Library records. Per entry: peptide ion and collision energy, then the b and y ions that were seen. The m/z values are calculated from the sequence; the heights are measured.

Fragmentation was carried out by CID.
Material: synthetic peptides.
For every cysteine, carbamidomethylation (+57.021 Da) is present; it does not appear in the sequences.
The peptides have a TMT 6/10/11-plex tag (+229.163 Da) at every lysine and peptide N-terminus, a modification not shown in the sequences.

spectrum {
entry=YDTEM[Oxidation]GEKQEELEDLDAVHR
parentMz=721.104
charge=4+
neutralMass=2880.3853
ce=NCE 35
241.6453 (44) [y4^2]
312.1779 (111) [y2]
355.7008 (67) [y6^2]
393.2336 (44) [b1]
411.2463 (178) [y3]
413.2143 (89) [y7^2]
477.7356 (67) [y8^2]
482.2834 (311) [y4]
485.2354 (22) [y12^3]
508.2605 (178) [b2]
534.2776 (67) [y9^2]
597.3104 (688) [y5]
598.7990 (244) [y10^2]
604.3214 (67) [y13^3]
609.3082 (89) [b3]
647.3356 (89) [y14^3]
663.3203 (111) [y11^2]
666.3428 (89) [y15^3]
710.3944 (355) [y6]
714.8577 (67) [b8^2]
738.3508 (333) [b4]
758.3688 (44) [y17^3]
778.8870 (511) [b9^2]
792.0513 (89) [y18^3]
825.4213 (488) [y7]
830.3936 (22) [y19^3]
843.4083 (466) [b10^2]
885.3862 (155) [b5]
903.0985 (155) [b19^3]
905.9785 (67) [y13^2]
907.9296 (999) [b11^2]
942.4076 (89) [b6]
954.4639 (355) [y8]
964.4716 (377) [b12^2]
970.4998 (44) [y14^2]
999.0105 (111) [y15^2]
1028.9929 (200) [b13^2]
1067.5480 (155) [y9]
1071.4502 (67) [b7]
1072.5282 (44) [y16^2]
1086.5063 (466) [b14^2]
1143.0485 (22) [b15^2]
1196.5906 (44) [y10]
1200.5619 (111) [b16^2]
1236.0804 (67) [b17^2]
1285.6146 (111) [b18^2]
}

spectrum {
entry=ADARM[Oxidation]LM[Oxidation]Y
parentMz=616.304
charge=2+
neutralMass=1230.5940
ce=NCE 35
182.0812 (10) [y1]
301.2073 (70) [b1]
322.1899 (40) [b4^2]
329.1166 (40) [y2]
395.7076 (70) [b5^2]
408.6908 (20) [y6^2]
416.2343 (999) [b2]
442.2006 (20) [y3]
452.2496 (60) [b6^2]
466.2043 (30) [y7^2]
487.2714 (40) [b3]
525.7673 (619) [b7^2]
589.2360 (40) [y4]
643.3725 (60) [b4]
745.3372 (20) [y5]
790.4079 (40) [b5]
816.3743 (599) [y6]
903.4919 (40) [b6]
931.4012 (40) [y7]
}

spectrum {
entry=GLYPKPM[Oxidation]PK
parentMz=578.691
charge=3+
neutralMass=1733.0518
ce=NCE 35
473.3285 (20) [y2]
509.3285 (80) [b5^2]
557.8549 (999) [b6^2]
563.3391 (20) [b3]
586.3673 (10) [y6^2]
631.3726 (10) [b7^2]
717.4167 (20) [y4]
}

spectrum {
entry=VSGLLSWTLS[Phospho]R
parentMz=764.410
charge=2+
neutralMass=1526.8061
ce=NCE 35
329.2386 (390) [b1]
342.1173 (120) [y2]
371.6678 (10) [y5^2]
415.1838 (310) [y6^2]
416.2707 (330) [b2]
455.2014 (80) [y3]
471.7259 (50) [y7^2]
473.2921 (579) [b3]
528.2679 (509) [y8^2]
556.2491 (330) [y4]
586.3762 (460) [b4]
600.2946 (120) [y10^2]
699.4603 (999) [b5]
742.3284 (909) [y5]
786.4922 (340) [b6]
829.3604 (310) [y6]
942.4445 (180) [y7]
972.5716 (290) [b7]
1055.5286 (330) [y8]
1073.6193 (340) [b8]
1112.5499 (190) [y9]
1186.7034 (480) [b9]
1199.5820 (290) [y10]
1353.7017 (130) [b10]
}

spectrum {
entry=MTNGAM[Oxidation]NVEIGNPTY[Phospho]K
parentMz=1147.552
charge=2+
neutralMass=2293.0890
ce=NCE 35
361.2107 (30) [b1]
376.2757 (220) [y1]
462.2584 (50) [b2]
576.3013 (150) [b3]
619.3054 (130) [y2]
633.3228 (80) [b4]
704.3599 (190) [b5]
720.3531 (70) [y3]
795.8754 (30) [y11^2]
817.4058 (929) [y4]
831.3940 (60) [y12^2]
851.3953 (100) [b6]
859.9047 (30) [y13^2]
916.9262 (100) [y14^2]
931.4488 (190) [y5]
965.4382 (190) [b7]
967.4501 (50) [y15^2]
988.4702 (999) [y6]
1064.5066 (380) [b8]
1101.5543 (769) [y7]
1193.5492 (330) [b9]
1230.5969 (150) [y8]
1306.6333 (460) [b10]
1329.6653 (120) [y9]
1363.6548 (160) [b11]
1443.7083 (130) [y10]
1477.6976 (500) [b12]
1574.7505 (30) [b13]
1590.7437 (50) [y11]
1661.7808 (20) [y12]
1675.7981 (40) [b14]
1718.8022 (90) [y13]
1832.8451 (30) [y14]
1918.8278 (40) [b15]
1933.8928 (10) [y15]
}

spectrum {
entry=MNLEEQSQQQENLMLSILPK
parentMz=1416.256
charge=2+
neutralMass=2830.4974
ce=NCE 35
473.3285 (999) [y2]
475.2536 (60) [b2]
586.4125 (350) [y3]
588.3377 (60) [b3]
699.4966 (90) [y4]
717.3802 (210) [b4]
786.5287 (280) [y5]
846.4229 (180) [b5]
899.6127 (260) [y6]
929.5189 (20) [y14^2]
974.4814 (330) [b6]
1030.6532 (210) [y7]
1058.0695 (30) [y16^2]
1061.5134 (110) [b7]
1143.7373 (70) [y8]
1179.1328 (10) [y18^2]
1189.5720 (190) [b8]
1257.7802 (200) [y9]
1317.6306 (310) [b9]
1386.8228 (170) [y10]
1445.6892 (120) [b10]
1514.8813 (70) [y11]
1574.7318 (210) [b11]
1642.9399 (50) [y12]
1688.7748 (130) [b12]
1770.9985 (40) [y13]
1801.8588 (220) [b13]
1858.0305 (70) [y14]
1932.8993 (160) [b14]
1986.0891 (60) [y15]
}